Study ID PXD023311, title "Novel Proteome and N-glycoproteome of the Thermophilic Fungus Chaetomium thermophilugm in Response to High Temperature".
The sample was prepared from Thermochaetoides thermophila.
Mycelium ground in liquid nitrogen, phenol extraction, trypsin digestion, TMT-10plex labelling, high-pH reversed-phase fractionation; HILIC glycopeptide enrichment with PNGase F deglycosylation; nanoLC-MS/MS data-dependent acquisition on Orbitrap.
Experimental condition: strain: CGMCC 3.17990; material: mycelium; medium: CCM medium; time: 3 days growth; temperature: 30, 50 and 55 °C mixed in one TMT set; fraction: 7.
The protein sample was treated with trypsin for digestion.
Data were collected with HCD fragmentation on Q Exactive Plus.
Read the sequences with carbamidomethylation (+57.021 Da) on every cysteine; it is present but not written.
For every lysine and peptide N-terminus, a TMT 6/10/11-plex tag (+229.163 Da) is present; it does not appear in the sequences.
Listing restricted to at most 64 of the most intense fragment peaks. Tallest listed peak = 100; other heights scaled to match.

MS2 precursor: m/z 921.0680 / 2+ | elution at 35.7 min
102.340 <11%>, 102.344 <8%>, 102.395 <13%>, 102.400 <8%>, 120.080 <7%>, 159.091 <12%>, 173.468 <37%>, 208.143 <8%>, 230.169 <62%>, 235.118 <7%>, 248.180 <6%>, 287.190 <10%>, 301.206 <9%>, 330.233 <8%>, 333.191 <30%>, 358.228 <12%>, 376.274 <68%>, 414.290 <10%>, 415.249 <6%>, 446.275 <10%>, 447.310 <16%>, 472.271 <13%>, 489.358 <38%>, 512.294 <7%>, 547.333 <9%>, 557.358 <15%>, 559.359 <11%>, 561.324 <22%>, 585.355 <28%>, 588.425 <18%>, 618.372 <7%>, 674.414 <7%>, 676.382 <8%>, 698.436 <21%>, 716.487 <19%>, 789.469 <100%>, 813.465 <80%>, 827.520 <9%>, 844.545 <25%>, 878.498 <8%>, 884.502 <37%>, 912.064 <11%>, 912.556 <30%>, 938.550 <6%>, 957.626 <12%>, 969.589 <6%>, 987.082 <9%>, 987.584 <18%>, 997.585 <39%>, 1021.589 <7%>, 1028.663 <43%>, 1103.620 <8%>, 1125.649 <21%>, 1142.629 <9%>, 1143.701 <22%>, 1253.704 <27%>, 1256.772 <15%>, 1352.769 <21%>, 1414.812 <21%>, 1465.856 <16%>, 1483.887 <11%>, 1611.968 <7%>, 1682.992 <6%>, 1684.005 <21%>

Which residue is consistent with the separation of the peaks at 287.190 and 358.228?
For a gap of 71.038, the match is alanine (A), with residue mass 71.037.

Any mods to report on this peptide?
Nope.

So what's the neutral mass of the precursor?
Computed: 1840.121 Da. Method: (m/z − 1.00728) × 2.

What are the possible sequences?
GAGGLLDAIQQVLK (prob. 0.99)

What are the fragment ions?
813.465 -> b(7), 376.274 -> y(1), 230.169 -> whole tag, 1028.663 -> y(7), 997.585 -> b(9), 489.358 -> y(2), 884.502 -> b(8), 912.556 -> precursor-NH3²⁺, 585.355 -> b(5), 1253.704 -> b(11), 844.545 -> y(5), 1143.701 -> y(8), 1352.769 -> b(12), 698.436 -> b(6), 1125.649 -> b(10), 716.487 -> y(4), 588.425 -> y(3), 1465.856 -> b(13), 1256.772 -> y(9), 557.358 -> a(5), 472.271 -> b(4), 957.626 -> y(6), 358.228 -> b(2), 1483.887 -> y(12), 912.064 -> precursor-H2O²⁺, 287.190 -> b(1), 827.520 -> y(5)-NH3, 330.233 -> a(2), 415.249 -> b(3), 969.589 -> a(9)

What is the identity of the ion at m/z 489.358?
m/z 489.358 is labelled y(2), which refers to the last 2 residues (LK), charge 1+.

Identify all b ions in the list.
b1, b2, b3, b4, b5, b6, b7, b8, b9, b10, b11, b12 and b13.